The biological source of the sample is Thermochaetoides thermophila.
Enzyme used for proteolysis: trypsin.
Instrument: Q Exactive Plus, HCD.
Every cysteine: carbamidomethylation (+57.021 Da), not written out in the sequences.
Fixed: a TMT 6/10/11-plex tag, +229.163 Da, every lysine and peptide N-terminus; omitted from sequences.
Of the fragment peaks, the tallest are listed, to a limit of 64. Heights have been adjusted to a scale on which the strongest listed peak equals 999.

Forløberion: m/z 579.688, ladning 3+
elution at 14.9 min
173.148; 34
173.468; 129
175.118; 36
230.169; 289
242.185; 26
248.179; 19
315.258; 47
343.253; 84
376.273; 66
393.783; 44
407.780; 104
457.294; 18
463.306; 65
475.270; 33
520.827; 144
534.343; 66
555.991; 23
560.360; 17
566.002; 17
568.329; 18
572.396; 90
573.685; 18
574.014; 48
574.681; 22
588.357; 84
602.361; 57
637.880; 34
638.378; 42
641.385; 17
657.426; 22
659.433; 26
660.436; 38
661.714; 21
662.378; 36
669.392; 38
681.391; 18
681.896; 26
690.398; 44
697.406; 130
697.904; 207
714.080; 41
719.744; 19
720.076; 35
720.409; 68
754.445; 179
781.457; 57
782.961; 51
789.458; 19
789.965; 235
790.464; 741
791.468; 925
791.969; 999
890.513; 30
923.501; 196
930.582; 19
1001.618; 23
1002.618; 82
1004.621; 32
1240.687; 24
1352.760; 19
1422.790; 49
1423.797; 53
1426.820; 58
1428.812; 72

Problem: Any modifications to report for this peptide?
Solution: No modifications to list.

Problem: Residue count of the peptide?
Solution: The peptide is 10 residues long.

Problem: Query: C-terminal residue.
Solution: K, lysine.

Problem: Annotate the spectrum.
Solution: y1 +K at 376.273, y2 +S at 463.306, y3 +A at 534.343, y4 +Y at 697.406, y6 +PE at 923.501, y8(2+) +GK at 669.392, y9(2+) +G at 697.904, b1 +L at 343.253, b3 +GG at 457.294, b4(2+) +K at 407.780, b6(2+) +PE at 520.827, b7(2+) +Y at 602.361, b8(2+) +A at 637.880, b9(2+) +S at 681.391, a1 at 315.258, p-18(3+) at 573.685, p-17(3+) at 574.014, cleaved tag at 230.169, b8(2+)+i at 638.378, b9(2+)+i at 681.896

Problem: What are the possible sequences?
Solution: LGGKPEYASK (99%)

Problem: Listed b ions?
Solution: b1, b3, b4, b6, b7, b8 and b9.